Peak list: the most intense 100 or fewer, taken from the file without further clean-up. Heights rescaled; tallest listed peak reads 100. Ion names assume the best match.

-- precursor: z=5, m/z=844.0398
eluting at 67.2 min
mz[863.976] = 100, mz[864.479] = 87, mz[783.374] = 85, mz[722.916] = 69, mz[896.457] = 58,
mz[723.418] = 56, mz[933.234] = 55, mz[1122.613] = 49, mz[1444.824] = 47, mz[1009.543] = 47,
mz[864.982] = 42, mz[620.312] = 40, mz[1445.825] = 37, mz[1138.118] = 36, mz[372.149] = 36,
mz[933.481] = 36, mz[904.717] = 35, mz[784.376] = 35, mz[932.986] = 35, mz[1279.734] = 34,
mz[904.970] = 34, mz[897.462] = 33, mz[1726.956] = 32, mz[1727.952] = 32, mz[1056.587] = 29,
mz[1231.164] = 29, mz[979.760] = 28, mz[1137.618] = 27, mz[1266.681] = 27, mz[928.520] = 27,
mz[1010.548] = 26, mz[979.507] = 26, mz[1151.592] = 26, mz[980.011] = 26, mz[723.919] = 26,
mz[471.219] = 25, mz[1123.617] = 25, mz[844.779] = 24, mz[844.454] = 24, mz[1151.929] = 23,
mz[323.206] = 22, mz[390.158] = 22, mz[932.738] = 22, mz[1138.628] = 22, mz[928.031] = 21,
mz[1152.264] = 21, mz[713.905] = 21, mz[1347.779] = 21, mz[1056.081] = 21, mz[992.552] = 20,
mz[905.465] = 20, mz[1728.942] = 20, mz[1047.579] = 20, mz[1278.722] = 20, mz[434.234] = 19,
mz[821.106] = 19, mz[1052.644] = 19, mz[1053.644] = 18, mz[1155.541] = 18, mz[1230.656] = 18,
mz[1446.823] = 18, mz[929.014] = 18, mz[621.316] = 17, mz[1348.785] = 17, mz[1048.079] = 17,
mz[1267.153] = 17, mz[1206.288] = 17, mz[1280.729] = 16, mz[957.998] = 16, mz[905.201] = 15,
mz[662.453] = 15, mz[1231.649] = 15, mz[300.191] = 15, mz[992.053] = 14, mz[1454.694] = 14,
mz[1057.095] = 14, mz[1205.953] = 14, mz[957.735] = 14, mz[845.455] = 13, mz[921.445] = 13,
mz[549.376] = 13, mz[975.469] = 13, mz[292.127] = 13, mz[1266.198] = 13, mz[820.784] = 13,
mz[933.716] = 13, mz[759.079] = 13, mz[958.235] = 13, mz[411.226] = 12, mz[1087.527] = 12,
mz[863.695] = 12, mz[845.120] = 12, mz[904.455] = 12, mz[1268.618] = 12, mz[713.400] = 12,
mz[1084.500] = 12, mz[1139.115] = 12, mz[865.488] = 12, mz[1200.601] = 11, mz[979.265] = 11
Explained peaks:
434.234,y4
620.312,y5
783.374,y6
896.457,y7
1009.543,y8
1122.613,y9
1347.779,y11
1444.824,y12
722.916,y12²⁺
1726.956,y15
863.976,y15²⁺
928.031,y16²⁺
992.053,y17²⁺
1056.081,y18²⁺
1137.618,y19²⁺
1230.656,y20²⁺
820.784,y20³⁺
390.158,b4
713.905,y12-H2O²⁺
1047.579,y18-NH3²⁺
372.149,b4-H2O
471.219,b5-H2O
292.127,internal YQ
300.191,internal SVL
323.206,internal PPK
549.376,internal PPKLL
662.453,internal PPKLLI
621.316,y5 M+1
723.418,y12²⁺ M+1
723.919,y12²⁺ M+2
784.376,y6 M+1
864.479,y15²⁺ M+1
864.982,y15²⁺ M+2
865.488,y15²⁺ M+3
897.462,y7 M+1
992.552,y17²⁺ M+1
1010.548,y8 M+1
1048.079,y18-NH3²⁺ M+1
1056.587,y18²⁺ M+1
1057.095,y18²⁺ M+2
1123.617,y9 M+1
1138.118,y19²⁺ M+1
1138.628,y19²⁺ M+2
1231.164,y20²⁺ M+1
1348.785,y11 M+1
1445.825,y12 M+1
1446.823,y12 M+2
1727.952,y15 M+1
1728.942,y15 M+2
Top hit: SSQSVLYSSNNKNYLAWYQQKPGQPPKLLIYWASTR
Reliability: 99%
Lower-ranked matches: nothing close
Theoretical neutral mass: 4215.1542 Da
Bond coverage: 15 of 35
Measured neutral mass: 4215.163 Da
Stretches of unproven order: S1-S4, V5-A16, P22-Q24, P26-K27, A33-R36

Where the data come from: Organism(s): Homo sapiens. The sample: material: urine; method: MStern blot, Q Exactive, 75 min gradient, DDA. The peptides come from proteins digested with trypsin. Precursor fragmentation: HCD.